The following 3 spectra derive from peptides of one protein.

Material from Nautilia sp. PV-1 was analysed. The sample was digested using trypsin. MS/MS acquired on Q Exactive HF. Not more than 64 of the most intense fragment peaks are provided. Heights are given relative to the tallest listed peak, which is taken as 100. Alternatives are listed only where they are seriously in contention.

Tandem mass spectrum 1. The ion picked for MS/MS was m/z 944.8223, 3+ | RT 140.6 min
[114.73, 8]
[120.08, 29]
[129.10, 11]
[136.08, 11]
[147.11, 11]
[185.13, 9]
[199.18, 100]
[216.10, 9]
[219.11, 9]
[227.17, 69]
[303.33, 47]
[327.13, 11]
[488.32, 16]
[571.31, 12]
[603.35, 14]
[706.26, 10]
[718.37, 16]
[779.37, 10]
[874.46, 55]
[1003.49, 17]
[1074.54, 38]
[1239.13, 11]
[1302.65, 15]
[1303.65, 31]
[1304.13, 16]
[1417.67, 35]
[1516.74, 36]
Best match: IIESQIEDFKIVN[+0.9840]DLAEGVDDSILR
Chance of being right: 99%
Explained peaks: 488.32 is y4, 603.35 is y5, 718.37 is y6, 874.46 is y8, 1003.49 is y9, 1074.54 is y10, 1302.65 is y12, 1417.67 is y13, 1516.74 is y14, 1239.13 is y22++, 1303.65 is y23++, 227.17 is b2, 571.31 is b5, 199.18 is a2, 185.13 is int(LA), 216.10 is int(SQ), 120.08 is Imm-F

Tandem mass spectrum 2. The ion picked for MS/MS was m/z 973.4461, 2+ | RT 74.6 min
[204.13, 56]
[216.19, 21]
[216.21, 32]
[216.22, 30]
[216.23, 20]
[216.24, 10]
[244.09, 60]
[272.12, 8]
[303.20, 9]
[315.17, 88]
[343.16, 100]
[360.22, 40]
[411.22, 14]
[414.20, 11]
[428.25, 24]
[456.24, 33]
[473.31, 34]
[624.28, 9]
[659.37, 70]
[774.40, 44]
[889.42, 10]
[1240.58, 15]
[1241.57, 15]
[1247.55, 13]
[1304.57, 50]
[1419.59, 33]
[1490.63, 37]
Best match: AGDVIADGPNM[+15.9949]DN[+0.9840]GELGVGK
Chance of being right: 99%
Explained peaks: 204.13 is y2, 303.20 is y3, 360.22 is y4, 473.31 is y5, 659.37 is y7, 774.40 is y8, 889.42 is y9, 1247.55 is y12, 624.28 is y12++, 1304.57 is y13, 1419.59 is y14, 1490.63 is y15, 244.09 is b3, 343.16 is b4, 456.24 is b5, 1240.58 is y13-CH4SO, 315.17 is a4, 428.25 is a5, 272.12 is int(GDV), 1241.57 is y13-CH4SO M+1

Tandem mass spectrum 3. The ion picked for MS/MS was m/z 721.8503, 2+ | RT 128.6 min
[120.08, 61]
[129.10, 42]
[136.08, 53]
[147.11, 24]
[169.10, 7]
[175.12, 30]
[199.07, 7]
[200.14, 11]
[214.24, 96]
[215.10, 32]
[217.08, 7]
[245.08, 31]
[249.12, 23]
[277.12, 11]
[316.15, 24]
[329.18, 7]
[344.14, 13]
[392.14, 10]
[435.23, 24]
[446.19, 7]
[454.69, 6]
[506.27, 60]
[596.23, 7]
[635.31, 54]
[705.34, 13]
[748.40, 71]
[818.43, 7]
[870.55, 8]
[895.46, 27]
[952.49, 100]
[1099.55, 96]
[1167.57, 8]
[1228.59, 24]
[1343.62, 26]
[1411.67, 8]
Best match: VN[+0.9840]EFGFIEAPYR
Chance of being right: 99%
Explained peaks: 175.12 is y1, 435.23 is y3, 506.27 is y4, 635.31 is y5, 748.40 is y6, 895.46 is y7, 952.49 is y8, 1099.55 is y9, 1228.59 is y10, 1343.62 is y11, 215.10 is b2, 344.14 is b3, 316.15 is a3, 169.10 is int(AP), 217.08 is int(N[+0.9840]E-CO), 245.08 is int(N[+0.9840]E), 249.12 is int(EF-CO), 277.12 is int(EF), 392.14 is int(N[+0.9840]EF), 120.08 is Imm-F, 136.08 is Imm-Y

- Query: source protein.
  DNA-directed RNA polymerase subunit beta (rpoB, B9L7J6, Nautilia profundicola).

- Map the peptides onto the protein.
  IIESQIEDFKIVNDLAEGVDDSILR (324-348), VNEFGFIEAPYR (593-604), AGDVIADGPNMDNGELGVGK (788-807).

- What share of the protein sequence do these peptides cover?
  57 of its 1379 residues (4%).